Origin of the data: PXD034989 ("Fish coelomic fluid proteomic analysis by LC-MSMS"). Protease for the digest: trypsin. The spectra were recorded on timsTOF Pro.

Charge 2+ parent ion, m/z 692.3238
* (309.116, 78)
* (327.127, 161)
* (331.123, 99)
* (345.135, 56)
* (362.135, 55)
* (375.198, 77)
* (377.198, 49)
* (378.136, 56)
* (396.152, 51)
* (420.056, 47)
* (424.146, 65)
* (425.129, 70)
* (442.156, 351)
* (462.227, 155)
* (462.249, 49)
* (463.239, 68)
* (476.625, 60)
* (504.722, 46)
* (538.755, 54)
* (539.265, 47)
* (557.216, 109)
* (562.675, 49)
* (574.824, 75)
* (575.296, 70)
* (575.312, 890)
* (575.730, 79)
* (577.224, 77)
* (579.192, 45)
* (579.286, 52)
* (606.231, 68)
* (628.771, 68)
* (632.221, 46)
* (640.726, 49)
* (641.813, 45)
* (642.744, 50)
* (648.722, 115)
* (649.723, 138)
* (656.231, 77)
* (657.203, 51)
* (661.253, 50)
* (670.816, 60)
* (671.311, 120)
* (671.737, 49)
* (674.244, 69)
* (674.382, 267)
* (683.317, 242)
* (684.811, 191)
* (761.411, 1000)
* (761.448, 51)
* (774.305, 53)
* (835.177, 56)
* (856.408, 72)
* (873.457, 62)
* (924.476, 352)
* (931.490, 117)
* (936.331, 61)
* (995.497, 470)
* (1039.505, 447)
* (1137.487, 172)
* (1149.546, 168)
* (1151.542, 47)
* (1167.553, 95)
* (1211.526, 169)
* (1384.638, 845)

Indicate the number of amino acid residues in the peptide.
The peptide has 12 residues.

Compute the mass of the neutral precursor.
1382.633 Da, i.e. (m/z − 1.00728) × 2.

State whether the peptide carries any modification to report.
No, there is none to report.

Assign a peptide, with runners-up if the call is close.
- ESQDYSVISAER: very high

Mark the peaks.
y3 +AER 375.20
y4 +S 462.23
y5 +I 575.31
y6 +V 674.38
y7 +S 761.41
y8 +Y 924.48
y9 +D 1039.51
y10 +Q 1167.55
b3 +ESQ 345.14
y10-18 1149.55
b3-18 327.13
b4-18 442.16
parent-18^2 683.32
int(SQD) 331.12

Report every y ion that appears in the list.
y3, y4, y5, y6, y7, y8, y9 and y10.

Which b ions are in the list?
b3.

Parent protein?
Uncharacterized protein LOC113070271 (LOC113070271, A0A6P6MT94, Carassius auratus), residues 90 to 101.